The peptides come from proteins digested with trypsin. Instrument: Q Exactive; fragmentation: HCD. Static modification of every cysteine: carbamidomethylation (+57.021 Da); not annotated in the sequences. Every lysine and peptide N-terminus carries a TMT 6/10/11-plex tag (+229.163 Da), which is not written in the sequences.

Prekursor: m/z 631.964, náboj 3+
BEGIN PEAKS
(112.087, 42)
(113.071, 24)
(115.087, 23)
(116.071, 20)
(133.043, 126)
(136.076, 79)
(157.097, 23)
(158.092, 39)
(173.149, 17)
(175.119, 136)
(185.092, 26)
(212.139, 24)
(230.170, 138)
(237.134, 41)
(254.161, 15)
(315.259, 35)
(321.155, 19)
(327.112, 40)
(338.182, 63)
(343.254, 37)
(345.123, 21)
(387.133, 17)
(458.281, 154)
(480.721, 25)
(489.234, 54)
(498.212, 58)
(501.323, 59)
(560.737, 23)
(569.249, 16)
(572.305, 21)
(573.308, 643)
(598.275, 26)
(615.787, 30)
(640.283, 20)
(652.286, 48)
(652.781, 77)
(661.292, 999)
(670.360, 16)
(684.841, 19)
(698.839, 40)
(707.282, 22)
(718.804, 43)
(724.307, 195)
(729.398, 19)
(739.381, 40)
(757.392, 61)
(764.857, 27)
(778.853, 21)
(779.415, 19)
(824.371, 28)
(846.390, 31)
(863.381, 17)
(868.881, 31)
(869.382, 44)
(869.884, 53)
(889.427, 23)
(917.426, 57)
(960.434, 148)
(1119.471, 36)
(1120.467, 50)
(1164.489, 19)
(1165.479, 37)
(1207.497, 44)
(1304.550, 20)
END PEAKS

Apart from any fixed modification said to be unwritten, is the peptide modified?
The answer is no.

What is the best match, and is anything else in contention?
LDDPSCPRPECYR
Confidence: very high
Other candidates: none found

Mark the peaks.
y_10(2+): 661.292
b_3: 573.308
y_5: 724.307
b_2: 458.281
y_7-17: 960.434
cleaved tag: 230.170
y_1: 175.119
imm C(cam): 133.043
imm Y: 136.076
y_10-17(2+): 652.781
y_2: 338.182
b_5: 757.392
y_3: 498.212
b_6: 917.426
y_7(2+): 489.234
y_8-17: 1120.467
y_10-18(2+): 652.286
y_9-17: 1207.497
y_11(2+): 718.804
imm R-17: 112.087
b_5-18: 739.381
PSC-18 internal: 327.112
b_10(2+): 698.839
y_1-17: 158.092
b_1: 343.254
y_8-18: 1119.471
a_1: 315.259
PSCPR internal: 598.275
PS internal: 185.092
y_7-17(2+): 480.721
PS-28 internal: 157.097
a_6: 889.427
y_8-17(2+): 560.737
y_5-17: 707.282
b_11(2+): 778.853
PSC internal: 345.123
PRPEC internal: 640.283
y_10-17: 1304.550
a_5: 729.398
y_2-17: 321.155
y_6-17: 863.381
PEC internal: 387.133
y_8(2+): 569.249
b_4: 670.360
PR internal: 254.161

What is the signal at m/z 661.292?
The signal at m/z 661.292 corresponds to y_10(2+), namely the last 10 residues (PSCPRPECYR), charge 2+.

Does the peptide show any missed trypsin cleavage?
Missed cleavages: none.